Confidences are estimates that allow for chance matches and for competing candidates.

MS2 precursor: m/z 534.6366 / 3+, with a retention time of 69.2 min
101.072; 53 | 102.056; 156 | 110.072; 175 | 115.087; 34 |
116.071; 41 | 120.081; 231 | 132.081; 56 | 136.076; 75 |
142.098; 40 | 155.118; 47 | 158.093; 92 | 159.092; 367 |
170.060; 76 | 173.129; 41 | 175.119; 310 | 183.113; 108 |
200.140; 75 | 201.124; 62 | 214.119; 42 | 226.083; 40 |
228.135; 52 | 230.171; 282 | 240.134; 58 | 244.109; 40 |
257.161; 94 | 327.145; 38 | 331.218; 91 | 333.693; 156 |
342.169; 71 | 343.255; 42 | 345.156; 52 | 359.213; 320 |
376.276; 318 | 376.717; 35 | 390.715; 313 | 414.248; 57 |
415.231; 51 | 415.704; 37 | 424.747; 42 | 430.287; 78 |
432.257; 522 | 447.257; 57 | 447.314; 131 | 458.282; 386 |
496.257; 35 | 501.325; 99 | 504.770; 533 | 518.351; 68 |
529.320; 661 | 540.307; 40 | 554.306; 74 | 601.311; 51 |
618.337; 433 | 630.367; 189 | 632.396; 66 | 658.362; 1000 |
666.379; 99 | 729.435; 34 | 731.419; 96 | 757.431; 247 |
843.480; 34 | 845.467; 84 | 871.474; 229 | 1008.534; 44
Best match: (+229.16)-EVAEVNLWGTVR (99%)
Modified residues: a TMT 6/10/11-plex tag on the N-terminus
Formula: C69[13C]4H117N18[15N]O21
Calculated mass: 1600.8776 Da
Matched intensity: 68%
Bonds covered: 9 of 11
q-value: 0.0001
Protein: D-beta-hydroxybutyrate dehydrogenase, mitochondrial (Bdh1, Q80XN0)
Protein's organism: Mus musculus
Interpreted peaks: imm(E) at 102.06 | y1-17 at 158.09 | imm(W) at 159.09 | internal TV-28 at 173.13 | y1 at 175.12 | internal TV-18 at 183.11 | internal NL-28 at 200.14 | internal TV at 201.12 | internal VN at 214.12 | internal NL at 228.14 | cleaved tag at 230.17 | internal WG at 244.11 | y2-17 at 257.16 | internal WGT-18 at 327.15 | a1 at 331.22 | internal WGT at 345.16 | b1 at 359.21 | y4-18 at 414.25 | y4-17 at 415.23 | a2 at 430.29 | y4 at 432.26 | b2 at 458.28 | a3 at 501.33 | b3 at 529.32 | y5-17 at 601.31 | y5 at 618.34 | a4 at 630.37 | b4 at 658.36 | a5 at 729.44 | y6 at 731.42 | b5 at 757.43 | a6 at 843.48 | y7 at 845.47 | b6 at 871.47
Probably mixed in: (+229.16)-LGEHNIDVLEGNEQFINAAK(+229.16), 5+, precursor 534.69. Ions: y1 at 376.28 | y2 at 447.31 | y3 at 518.35 | y4 at 632.40 | b4 at 666.38 | b7 at 1008.53

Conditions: Source organism: Mus musculus. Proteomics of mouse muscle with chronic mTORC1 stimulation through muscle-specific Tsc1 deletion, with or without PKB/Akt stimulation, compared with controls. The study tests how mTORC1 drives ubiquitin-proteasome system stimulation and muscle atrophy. The sample: material: skeletal muscle. The protein sample was treated with trypsin for digestion. The mass spectrometer used for acquisition was Q Exactive HF.